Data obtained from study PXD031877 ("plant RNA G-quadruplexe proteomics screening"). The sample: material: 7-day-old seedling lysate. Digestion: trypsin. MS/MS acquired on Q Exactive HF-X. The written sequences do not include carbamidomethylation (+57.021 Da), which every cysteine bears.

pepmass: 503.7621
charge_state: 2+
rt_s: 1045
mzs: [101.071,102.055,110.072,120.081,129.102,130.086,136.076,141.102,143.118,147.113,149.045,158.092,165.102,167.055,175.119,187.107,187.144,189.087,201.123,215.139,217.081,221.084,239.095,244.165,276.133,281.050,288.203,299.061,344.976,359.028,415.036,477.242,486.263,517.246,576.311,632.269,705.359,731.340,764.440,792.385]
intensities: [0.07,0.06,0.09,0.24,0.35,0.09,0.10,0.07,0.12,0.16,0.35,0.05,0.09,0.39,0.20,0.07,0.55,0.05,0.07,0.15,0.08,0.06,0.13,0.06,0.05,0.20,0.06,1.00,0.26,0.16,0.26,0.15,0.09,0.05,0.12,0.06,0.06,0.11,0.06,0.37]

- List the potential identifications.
  TLSEVSGTGR - very high, 99%

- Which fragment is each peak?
  imm(E) 102.055; y1-NH3 158.092; y1 175.119; a2 187.144; b2 215.139; y5 477.242; y6 576.311; y7 705.359; y8 792.385

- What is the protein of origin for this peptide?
  Large ribosomal subunit protein uL4m (At2g20060, A0A654EZG3), residues 140 to 149; it is shared, with other genes numbering 3.

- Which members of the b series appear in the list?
  b2.

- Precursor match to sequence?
  Calculated m/z 503.7618 implies an error of +0.6 ppm.